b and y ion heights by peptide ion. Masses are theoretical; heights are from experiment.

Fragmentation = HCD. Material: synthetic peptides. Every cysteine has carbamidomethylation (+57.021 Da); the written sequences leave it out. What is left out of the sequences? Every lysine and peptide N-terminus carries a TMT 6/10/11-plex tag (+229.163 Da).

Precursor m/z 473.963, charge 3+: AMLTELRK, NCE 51
266.692 Th / 1 y2^2
301.207 Th / 100 b1
323.234 Th / 6 y3^2
376.276 Th / 47 y1
432.248 Th / 96 b2
545.332 Th / 36 b3
646.380 Th / 13 b4
775.422 Th / 7 b5

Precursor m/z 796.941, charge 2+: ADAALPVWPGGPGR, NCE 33
175.119 Th / 12 y1
301.207 Th / 29 b1
329.193 Th / 7 y3
386.215 Th / 6 y4
416.234 Th / 100 b2
443.236 Th / 4 y5
487.271 Th / 33 b3
540.289 Th / 45 y6
558.308 Th / 81 b4
671.393 Th / 93 b5
726.368 Th / 11 y7
768.445 Th / 7 b6
825.437 Th / 3 y8
867.514 Th / 23 b7
922.489 Th / 60 y9
1035.573 Th / 11 y10
1053.593 Th / 10 b8
1106.611 Th / 8 y11
1177.648 Th / 25 y12
1264.689 Th / 1 b11
1292.675 Th / 8 y13

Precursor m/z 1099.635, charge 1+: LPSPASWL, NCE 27
343.254 Th / 55 b1
440.307 Th / 5 b2
527.339 Th / 37 b3
573.303 Th / 36 y5
660.335 Th / 4 y6
695.429 Th / 22 b5
757.388 Th / 100 y7
782.461 Th / 26 b6
968.540 Th / 27 b7

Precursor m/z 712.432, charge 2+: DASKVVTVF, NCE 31
166.086 Th / 1 y1
265.155 Th / 2 y2
345.197 Th / 9 b1
416.234 Th / 3 b2
430.766 Th / 7 b4^2
480.300 Th / 26 b5^2
503.266 Th / 2 b3
529.834 Th / 68 b6^2
580.358 Th / 100 b7^2
629.892 Th / 99 b8^2
860.524 Th / 3 b4
921.597 Th / 2 y6
959.593 Th / 4 b5
1008.629 Th / 4 y7
1058.661 Th / 5 b6
1079.666 Th / 8 y8
1159.709 Th / 2 b7

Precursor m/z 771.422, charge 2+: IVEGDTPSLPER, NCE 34
175.119 Th / 27 y1
343.254 Th / 50 b1
401.214 Th / 16 y3
442.323 Th / 22 b2
514.298 Th / 2 y4
571.365 Th / 19 b3
601.330 Th / 1 y5
628.387 Th / 3 b4
698.383 Th / 18 y6
743.414 Th / 95 b5
799.431 Th / 100 y7
844.461 Th / 19 b6
914.458 Th / 2 y8
971.479 Th / 14 y9
1028.546 Th / 10 b8
1100.522 Th / 12 y10
1141.630 Th / 10 b9
1199.590 Th / 28 y11
1367.726 Th / 6 b11

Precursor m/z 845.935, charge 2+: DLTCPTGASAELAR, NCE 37
175.119 Th / 49 y1
246.156 Th / 8 y2
345.197 Th / 100 b1
359.240 Th / 30 y3
458.281 Th / 40 b2
486.759 Th / 1 y10^2
488.283 Th / 4 y4
559.329 Th / 44 b3
566.774 Th / 4 y11^2
646.352 Th / 8 y6
717.389 Th / 5 y7
719.360 Th / 54 b4
774.410 Th / 14 y8
816.412 Th / 3 b5
875.458 Th / 9 y9
917.460 Th / 10 b6
972.511 Th / 62 y10
974.481 Th / 10 b7
1045.519 Th / 10 b8
1132.551 Th / 32 b9
1203.588 Th / 5 b10
1233.589 Th / 27 y12
1332.630 Th / 11 b11
1346.673 Th / 33 y13
1445.714 Th / 4 b12
1516.751 Th / 6 b13

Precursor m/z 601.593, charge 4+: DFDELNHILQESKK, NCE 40
345.197 Th / 7 b1
367.270 Th / 2 y2^2
376.276 Th / 9 y1
410.786 Th / 13 y3^2
475.308 Th / 13 y4^2
480.969 Th / 2 y8^3
492.266 Th / 5 b2
539.337 Th / 30 y5^2
550.764 Th / 16 b7^2
595.879 Th / 100 y6^2
607.292 Th / 40 b3
652.421 Th / 33 y7^2
720.951 Th / 6 y8^2
736.335 Th / 46 b4
777.972 Th / 2 y9^2
820.566 Th / 3 y3
834.514 Th / 1 y10^2
849.419 Th / 28 b5
949.608 Th / 4 y4
963.462 Th / 71 b6
1077.667 Th / 2 y5
1100.521 Th / 3 b7
1190.751 Th / 3 y6

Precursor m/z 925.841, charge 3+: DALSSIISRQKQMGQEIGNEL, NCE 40
132.102 Th / 10 y1
261.145 Th / 6 y2
345.197 Th / 100 b1
416.234 Th / 63 b2
529.318 Th / 43 b3
586.845 Th / 7 b9^2
616.350 Th / 26 b4
703.382 Th / 54 b5
816.466 Th / 36 b6
829.504 Th / 8 b11^2
893.533 Th / 15 b12^2
929.551 Th / 21 b7
987.564 Th / 18 b14^2
1016.583 Th / 7 b8
1051.593 Th / 16 b15^2
1116.115 Th / 16 b16^2
1172.657 Th / 9 b17^2
1180.644 Th / 9 y19^2

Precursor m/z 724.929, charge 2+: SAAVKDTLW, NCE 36
205.097 Th / 2 y1
317.202 Th / 13 b1
388.239 Th / 14 b2
458.305 Th / 9 b5^2
459.276 Th / 25 b3
515.818 Th / 100 b6^2
558.345 Th / 20 b4
566.342 Th / 49 b7^2
622.884 Th / 36 b8^2
891.514 Th / 13 y5
915.603 Th / 1 b5
990.582 Th / 8 y6
1030.630 Th / 3 b6
1061.619 Th / 9 y7
1131.677 Th / 2 b7
1132.656 Th / 8 y8

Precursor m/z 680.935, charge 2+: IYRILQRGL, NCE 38
189.123 Th / 6 y2
343.254 Th / 53 b1
345.224 Th / 10 y3
506.318 Th / 14 b2
508.826 Th / 7 b6^2
509.811 Th / 16 y8^2
586.367 Th / 23 y5
586.877 Th / 100 b7^2
615.388 Th / 25 b8^2
662.419 Th / 17 b3
699.451 Th / 29 y6
855.552 Th / 7 y7
1016.645 Th / 16 b6
1018.616 Th / 19 y8